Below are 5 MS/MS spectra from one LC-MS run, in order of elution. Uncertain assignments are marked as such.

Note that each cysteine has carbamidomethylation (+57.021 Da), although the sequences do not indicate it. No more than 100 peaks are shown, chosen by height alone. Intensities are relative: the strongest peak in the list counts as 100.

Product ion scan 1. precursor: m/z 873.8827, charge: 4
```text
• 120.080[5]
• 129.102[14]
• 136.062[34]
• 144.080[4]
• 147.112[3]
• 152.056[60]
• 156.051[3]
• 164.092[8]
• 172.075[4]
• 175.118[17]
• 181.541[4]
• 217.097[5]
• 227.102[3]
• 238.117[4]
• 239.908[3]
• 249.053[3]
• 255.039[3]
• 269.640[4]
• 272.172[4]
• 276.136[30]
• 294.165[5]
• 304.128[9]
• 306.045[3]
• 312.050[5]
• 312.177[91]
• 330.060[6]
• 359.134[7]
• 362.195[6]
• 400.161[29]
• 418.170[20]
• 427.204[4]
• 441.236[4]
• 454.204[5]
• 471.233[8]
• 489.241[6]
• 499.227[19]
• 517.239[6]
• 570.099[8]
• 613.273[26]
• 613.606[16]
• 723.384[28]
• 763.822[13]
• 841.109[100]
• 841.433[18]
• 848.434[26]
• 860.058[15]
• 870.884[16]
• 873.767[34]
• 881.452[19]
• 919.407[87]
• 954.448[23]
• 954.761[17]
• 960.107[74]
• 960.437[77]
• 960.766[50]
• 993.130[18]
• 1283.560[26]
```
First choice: SS(ph)FNVSDVARPEAAGSPPEEGGCTEGTPAKDHR
ID confidence: uncertain
Other candidates: S(ph)SFNVSDVARPEAAGSPPEEGGCTEGTPAKDHR (outside chance)
Positional isomers that this scan does not fully resolve.
Peak labels, assuming the first:
| m/z | ion |
|---|---|
| 120.080 | immonium F |
| 175.118 | y1+ |
| 227.102 | internal PE |
| 255.039 | b2+ |
| 269.640 | y4-NH3++ |
| 294.165 | y2-H2O+ |
| 304.128 | b3-H3PO4+ |
| 312.177 | y2+ |
| 362.195 | y6++ |
| 418.170 | b4-H3PO4+ |
| 427.204 | y3+ |
| 441.236 | y8++ |
| 517.239 | b5-H3PO4+ |
| 613.273 | y17+++ |
| 613.606 | y17+++ isotope |
| 723.384 | y6+ |
| 870.884 | y16++ |
| 881.452 | y8+ |
| 919.407 | y17++ |
| 960.107 | y28+++ |
| 960.437 | y28+++ isotope |
| 960.766 | y28+++ 2nd isotope |
| 993.130 | y29+++ |

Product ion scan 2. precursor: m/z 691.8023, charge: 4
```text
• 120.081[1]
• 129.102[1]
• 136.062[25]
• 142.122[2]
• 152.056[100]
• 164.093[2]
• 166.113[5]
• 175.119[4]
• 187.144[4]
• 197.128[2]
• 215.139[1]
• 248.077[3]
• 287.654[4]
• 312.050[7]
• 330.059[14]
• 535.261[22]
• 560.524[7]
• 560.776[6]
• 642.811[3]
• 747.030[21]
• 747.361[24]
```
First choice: LTDPHRAPS(ph)DTGSLS(ph)PPWDQDRR
ID confidence: outside chance
Other candidates: LTDPHRAPSDTGS(ph)LS(ph)PPWDQDRR (outside chance); LTDPHRAPSDT(ph)GSLS(ph)PPWDQDRR (outside chance)
Positional isomers that this scan does not fully resolve.
Peak labels, assuming the first:
| m/z | ion |
|---|---|
| 166.113 | y2++ |
| 175.119 | y1+ |
| 187.144 | a2+ |
| 197.128 | b2-H2O+ |
| 215.139 | b2+ |
| 287.654 | y4++ |
| 535.261 | y8++ |

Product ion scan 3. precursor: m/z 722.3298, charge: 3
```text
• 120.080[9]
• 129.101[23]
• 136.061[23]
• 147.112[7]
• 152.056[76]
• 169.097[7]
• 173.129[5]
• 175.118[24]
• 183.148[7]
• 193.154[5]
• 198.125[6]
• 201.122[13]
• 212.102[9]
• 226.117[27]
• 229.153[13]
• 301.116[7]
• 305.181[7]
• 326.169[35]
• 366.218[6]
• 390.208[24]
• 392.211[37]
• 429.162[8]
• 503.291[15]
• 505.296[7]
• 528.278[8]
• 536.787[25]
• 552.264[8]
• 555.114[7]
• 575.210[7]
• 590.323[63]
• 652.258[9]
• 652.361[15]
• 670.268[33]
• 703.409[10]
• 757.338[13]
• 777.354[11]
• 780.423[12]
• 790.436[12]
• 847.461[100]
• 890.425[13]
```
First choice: SDTGT(ph)PEPLDPQGSLSLSQR
ID confidence: uncertain
Other candidates: S(ph)DTGTPEPLDPQGSLSLSQR (outside chance); SDT(ph)GTPEPLDPQGSLSLSQR (outside chance)
Positional isomers that this scan does not fully resolve.
Peak labels, assuming the first:
| m/z | ion |
|---|---|
| 173.129 | internal SL-CO |
| 175.118 | y1+ |
| 198.125 | internal PQ-CO |
| 201.122 | internal SL |
| 226.117 | internal PQ |
| 326.169 | internal PLD |
| 390.208 | y3+ |
| 503.291 | y4+ |
| 528.278 | y10-NH3++ |
| 536.787 | y10++ |
| 552.264 | internal PEPLD |
| 590.323 | y5+ |
| 670.268 | b7-H3PO4+ |
| 703.409 | y6+ |
| 790.436 | y7+ |
| 847.461 | y8+ |

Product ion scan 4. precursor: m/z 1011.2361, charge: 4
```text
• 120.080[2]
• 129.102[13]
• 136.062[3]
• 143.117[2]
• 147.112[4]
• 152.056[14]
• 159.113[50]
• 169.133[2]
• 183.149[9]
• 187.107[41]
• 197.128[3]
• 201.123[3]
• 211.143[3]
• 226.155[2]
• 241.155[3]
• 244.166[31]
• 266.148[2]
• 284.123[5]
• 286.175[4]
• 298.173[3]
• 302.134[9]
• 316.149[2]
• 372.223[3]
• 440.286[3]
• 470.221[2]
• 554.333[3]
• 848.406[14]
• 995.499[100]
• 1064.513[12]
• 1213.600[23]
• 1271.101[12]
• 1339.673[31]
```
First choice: SVVSDLEADDVKGSVPLSSS(ph)PPATHFPDETEITNPVPK
ID confidence: outside chance
Other candidates: SVVSDLEADDVKGSVPLS(ph)SSPPATHFPDETEITNPVPK (outside chance); SVVSDLEADDVKGSVPLSS(ph)SPPATHFPDETEITNPVPK (outside chance)
Positional isomers that this scan does not fully resolve.
Peak labels, assuming the first:
| m/z | ion |
|---|---|
| 120.080 | immonium F |
| 129.102 | y1-H2O+ |
| 147.112 | y1+ |
| 159.113 | a2+ |
| 169.133 | internal VP-CO |
| 183.149 | internal PL-CO |
| 187.107 | b2+ |
| 197.128 | internal VP |
| 201.123 | internal LS |
| 211.143 | internal PL |
| 226.155 | y2-H2O+ |
| 244.166 | y2+ |
| 266.148 | internal PPA |
| 284.123 | internal VSD-H2O |
| 286.175 | b3+ |
| 298.173 | internal PLS |
| 302.134 | internal VSD |
| 316.149 | internal SDL |
| 372.223 | internal VKGS |
| 440.286 | y4+ |
| 470.221 | b5-H2O+ |
| 554.333 | y5+ |
| 995.499 | y18++ |
| 1271.101 | y23++ |
| 1339.673 | y12+ |

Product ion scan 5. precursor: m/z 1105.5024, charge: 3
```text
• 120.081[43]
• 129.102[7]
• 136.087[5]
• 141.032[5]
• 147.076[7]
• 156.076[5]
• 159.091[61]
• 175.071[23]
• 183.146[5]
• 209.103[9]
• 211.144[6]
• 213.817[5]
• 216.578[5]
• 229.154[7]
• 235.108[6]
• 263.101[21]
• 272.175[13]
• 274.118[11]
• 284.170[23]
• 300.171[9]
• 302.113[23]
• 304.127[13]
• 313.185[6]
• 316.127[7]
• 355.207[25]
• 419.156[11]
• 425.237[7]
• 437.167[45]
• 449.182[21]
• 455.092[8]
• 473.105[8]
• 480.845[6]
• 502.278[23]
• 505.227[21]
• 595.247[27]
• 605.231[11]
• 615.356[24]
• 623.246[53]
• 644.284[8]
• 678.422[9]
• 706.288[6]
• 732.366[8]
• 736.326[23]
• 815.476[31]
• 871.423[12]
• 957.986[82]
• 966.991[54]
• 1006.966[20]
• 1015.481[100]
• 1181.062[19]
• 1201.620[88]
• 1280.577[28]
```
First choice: SSFDWLTGSSTDPLVDHTS(ph)PSSDSLLFAHK
ID confidence: favoured
Other candidates: SSFDWLTGSSTDPLVDHT(ph)SPSSDSLLFAHK (outside chance)
Positional isomers that this scan does not fully resolve.
Peak labels, assuming the first:
| m/z | ion |
|---|---|
| 120.081 | immonium F |
| 129.102 | y1-H2O+ |
| 147.076 | a2+ |
| 159.091 | immonium W |
| 175.071 | b2+ |
| 209.103 | internal AH |
| 211.144 | internal PL |
| 235.108 | internal SF |
| 263.101 | internal FD |
| 272.175 | internal WL-CO |
| 274.118 | internal DW-CO |
| 284.170 | y2+ |
| 300.171 | internal WL |
| 302.113 | internal DW |
| 304.127 | b3-H2O+ |
| 355.207 | y3+ |
| 419.156 | b4-H2O+ |
| 425.237 | internal DPLV |
| 437.167 | b4+ |
| 449.182 | internal FDW |
| 502.278 | y4+ |
| 595.247 | a5+ |
| 605.231 | b5-H2O+ |
| 615.356 | y5+ |
| 623.246 | b5+ |
| 736.326 | b6+ |
| 815.476 | y7+ |
| 966.991 | y18-H3PO4++ |
| 1006.966 | y18-H2O++ |
| 1201.620 | y11+ |

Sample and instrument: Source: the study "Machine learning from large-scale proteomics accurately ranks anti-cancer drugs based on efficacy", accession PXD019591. The sample comes from Homo sapiens. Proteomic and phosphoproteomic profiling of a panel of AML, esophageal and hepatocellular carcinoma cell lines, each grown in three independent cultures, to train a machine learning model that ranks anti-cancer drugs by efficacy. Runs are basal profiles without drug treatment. Sample conditions: material: cancer cell line. Digest: trypsin. MS used: Q Exactive Plus.